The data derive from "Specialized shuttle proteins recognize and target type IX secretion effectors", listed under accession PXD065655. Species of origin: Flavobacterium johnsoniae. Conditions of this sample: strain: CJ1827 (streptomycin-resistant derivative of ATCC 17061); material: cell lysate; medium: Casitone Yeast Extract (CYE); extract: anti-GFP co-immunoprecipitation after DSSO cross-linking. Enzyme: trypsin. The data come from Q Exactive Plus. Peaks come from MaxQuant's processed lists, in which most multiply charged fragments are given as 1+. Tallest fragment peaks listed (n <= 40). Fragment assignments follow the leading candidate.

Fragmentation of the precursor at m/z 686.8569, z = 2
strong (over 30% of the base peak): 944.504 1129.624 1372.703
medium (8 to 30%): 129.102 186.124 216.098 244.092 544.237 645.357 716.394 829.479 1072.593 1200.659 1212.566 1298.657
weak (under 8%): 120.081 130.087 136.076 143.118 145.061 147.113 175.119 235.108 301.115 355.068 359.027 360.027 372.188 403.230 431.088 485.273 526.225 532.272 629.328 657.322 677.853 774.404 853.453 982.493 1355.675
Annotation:
mz,ion
145.061,a1+
175.119,y1+
186.124,internal-GK
216.098,a2+
244.092,b2+
301.115,b3+
372.188,internal-AGKD
403.230,y3+
526.225,b5-H2O+
532.272,y4+
544.237,b5+
629.328,a6+
645.357,y5+
657.322,b6+
677.853,p-H2O++
716.394,y6+
829.479,y7+
944.504,y8+
1072.593,y9+
1129.624,y10+
1200.659,y11+
1372.703,p+
Interpretation: [Carbamidomethyl]-DAGKDIALEVER
Probability: 60%
Other possibilities: D[Carbamidomethyl]AGKDIALEVER [30%]
Neutral mass: 1371.699 Da